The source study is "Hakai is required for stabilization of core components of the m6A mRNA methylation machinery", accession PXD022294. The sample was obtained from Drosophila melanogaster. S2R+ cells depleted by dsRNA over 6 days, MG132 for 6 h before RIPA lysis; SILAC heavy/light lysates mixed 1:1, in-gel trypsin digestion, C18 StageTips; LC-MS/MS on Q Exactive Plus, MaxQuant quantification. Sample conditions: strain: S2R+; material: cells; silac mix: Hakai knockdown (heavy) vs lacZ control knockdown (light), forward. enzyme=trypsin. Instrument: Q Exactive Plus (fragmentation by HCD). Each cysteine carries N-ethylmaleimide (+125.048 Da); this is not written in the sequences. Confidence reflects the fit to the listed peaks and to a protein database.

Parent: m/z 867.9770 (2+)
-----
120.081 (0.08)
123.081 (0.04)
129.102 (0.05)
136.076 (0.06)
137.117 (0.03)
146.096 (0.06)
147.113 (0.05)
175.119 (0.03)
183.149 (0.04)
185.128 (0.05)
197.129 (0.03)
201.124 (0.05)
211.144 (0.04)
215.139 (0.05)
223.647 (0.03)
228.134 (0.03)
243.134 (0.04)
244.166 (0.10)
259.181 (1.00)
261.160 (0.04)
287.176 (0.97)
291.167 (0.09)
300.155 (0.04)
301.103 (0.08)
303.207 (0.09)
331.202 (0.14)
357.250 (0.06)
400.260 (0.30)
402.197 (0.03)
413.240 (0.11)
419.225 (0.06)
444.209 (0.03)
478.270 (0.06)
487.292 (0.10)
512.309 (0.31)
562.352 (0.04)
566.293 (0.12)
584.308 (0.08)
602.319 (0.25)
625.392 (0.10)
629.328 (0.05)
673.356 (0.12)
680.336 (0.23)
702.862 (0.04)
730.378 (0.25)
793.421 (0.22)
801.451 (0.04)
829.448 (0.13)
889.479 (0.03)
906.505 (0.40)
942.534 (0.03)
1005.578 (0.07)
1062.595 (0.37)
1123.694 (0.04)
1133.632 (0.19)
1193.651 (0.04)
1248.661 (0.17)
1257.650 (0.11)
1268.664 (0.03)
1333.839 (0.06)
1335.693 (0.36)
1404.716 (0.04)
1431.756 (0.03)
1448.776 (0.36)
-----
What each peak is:
147.113  y1
291.167  y3
419.225  y4
566.293  y5
680.336  y6
793.421  y7
906.505  y8
1005.578  y9
1062.595  y10
1133.632  y11
1248.661  y12
1335.693  y13
1448.776  y14
287.176  b2
400.260  b3
487.292  b4
602.319  b5
673.356  b6
730.378  b7
829.448  b8
942.534  b9
129.102  y1-H2O
402.197  y4-NH3
889.479  y8-NH3
1431.756  y14-NH3
584.308  b5-H2O
146.096  a1
259.181  a2
801.451  a8
201.124  LS internal
228.134  LN internal
120.081  Imm-F
Proposed peptide: [+26.0157]-FLLSDAGVLLNFQGSK, 85%; something else, 15%
Modified residues: an acetaldehyde adduct on the N-terminus
Calculated monoisotopic mass: 1733.9352 Da
Precursor error: +2.4 ppm
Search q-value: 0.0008
Measured neutral mass: 1733.939 Da